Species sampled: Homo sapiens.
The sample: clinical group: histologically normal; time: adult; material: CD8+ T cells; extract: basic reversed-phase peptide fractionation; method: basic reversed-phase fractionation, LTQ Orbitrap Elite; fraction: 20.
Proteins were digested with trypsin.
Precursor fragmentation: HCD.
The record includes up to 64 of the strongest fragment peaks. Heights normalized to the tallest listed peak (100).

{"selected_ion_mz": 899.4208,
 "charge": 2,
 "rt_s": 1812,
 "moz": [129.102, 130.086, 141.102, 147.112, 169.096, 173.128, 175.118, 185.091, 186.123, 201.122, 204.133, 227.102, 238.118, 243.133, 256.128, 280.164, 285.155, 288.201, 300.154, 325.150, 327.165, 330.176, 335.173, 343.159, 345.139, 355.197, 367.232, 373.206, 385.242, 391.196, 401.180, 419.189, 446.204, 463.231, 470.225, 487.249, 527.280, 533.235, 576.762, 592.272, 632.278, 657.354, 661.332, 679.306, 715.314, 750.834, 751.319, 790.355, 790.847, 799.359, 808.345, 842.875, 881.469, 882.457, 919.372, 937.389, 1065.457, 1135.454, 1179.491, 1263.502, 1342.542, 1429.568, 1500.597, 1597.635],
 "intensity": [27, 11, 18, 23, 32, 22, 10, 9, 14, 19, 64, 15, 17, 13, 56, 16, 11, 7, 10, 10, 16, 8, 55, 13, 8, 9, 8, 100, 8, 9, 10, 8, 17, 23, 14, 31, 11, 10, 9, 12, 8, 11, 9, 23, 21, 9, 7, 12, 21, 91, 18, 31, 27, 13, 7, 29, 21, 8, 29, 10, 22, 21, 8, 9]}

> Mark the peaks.
147.112 → y1 +K
204.133 → y2 +G
335.173 → y3 +M
463.231 → y4 +Q
592.272 → y5 +E
679.306 → y6 +S
808.345 → y7 +E
937.389 → y8 +E
715.314 → y12 2+
750.834 → y13 2+ +A
799.359 → y14 2+ +P
842.875 → y15 2+ +S
201.122 → b2 +IS
129.102 → y1-H2O
130.086 → y1-NH3
186.123 → y2-H2O
446.204 → y4-NH3
919.372 → y8-H2O
790.847 → y14-NH3 2+
280.164 → b3-H2O
173.128 → a2
141.102 → PA-CO internal
169.096 → PA internal
185.091 → SP internal
238.118 → SPA-H2O internal
256.128 → SPA internal
343.159 → SPAS internal
345.139 → SEQ internal
419.189 → PASY internal
533.235 → PASYN internal
661.332 → PASYNK internal

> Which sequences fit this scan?
ISPASYNKEESEQMGK, probability 99%

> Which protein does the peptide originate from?
Probable helicase senataxin (SETX, Q7Z333), residues 614 to 629.

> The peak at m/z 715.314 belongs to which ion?
The signal at m/z 715.314 is annotated y12 2+: the last 12 residues (SYNKEESEQMGK), charge 2+.

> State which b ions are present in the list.
b2.